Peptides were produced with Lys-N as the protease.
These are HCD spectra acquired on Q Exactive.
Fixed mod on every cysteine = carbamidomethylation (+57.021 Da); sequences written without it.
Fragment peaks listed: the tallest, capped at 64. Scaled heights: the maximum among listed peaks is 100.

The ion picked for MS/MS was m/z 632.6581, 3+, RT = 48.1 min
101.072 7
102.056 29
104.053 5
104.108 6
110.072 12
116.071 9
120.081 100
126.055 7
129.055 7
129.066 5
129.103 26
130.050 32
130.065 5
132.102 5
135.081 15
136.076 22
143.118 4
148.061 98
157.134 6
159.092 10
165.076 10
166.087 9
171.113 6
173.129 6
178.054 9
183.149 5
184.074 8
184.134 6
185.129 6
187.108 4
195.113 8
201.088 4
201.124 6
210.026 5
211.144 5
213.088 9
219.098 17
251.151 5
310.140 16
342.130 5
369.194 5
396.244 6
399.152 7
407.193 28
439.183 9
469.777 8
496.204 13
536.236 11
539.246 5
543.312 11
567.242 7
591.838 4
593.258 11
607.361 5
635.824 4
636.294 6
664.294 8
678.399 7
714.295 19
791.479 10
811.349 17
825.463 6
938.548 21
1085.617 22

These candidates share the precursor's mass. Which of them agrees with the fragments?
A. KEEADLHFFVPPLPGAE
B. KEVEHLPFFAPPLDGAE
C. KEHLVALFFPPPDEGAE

C - KEHLVALFFPPPDEGAE. Compare the matched b and y ions: 2 for A, 2 for B and 13 for C.

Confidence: 99%
Matched peaks: 148.061 y1 +E, 219.098 y2 +A, 714.295 y7, 811.349 y8 +P, 607.361 b5, 678.399 b6 +A, 791.479 b7 +L, 396.244 b7(2+), 938.548 b8 +F, 469.777 b8(2+), 1085.617 b9 +F, 543.312 b9(2+), 591.838 b10(2+) +P, 130.050 y1-18, 201.088 y2-18, 101.072 internal GA-28, 129.066 internal GA, 143.118 internal VA-28, 157.134 internal AL-28, 171.113 internal VA, 185.129 internal AL, 195.113 internal PP, 213.088 internal PD, 251.151 internal HL, 310.140 internal PPD, 342.130 internal PDE, 399.152 internal PDEG, 407.193 internal PPPD, 439.183 internal PPDE, 496.204 internal PPDEG, 536.236 internal PPPDE, 567.242 internal PPDEGA, 593.258 internal PPPDEG, 102.056 immonium E, 110.072 immonium H, 120.081 immonium F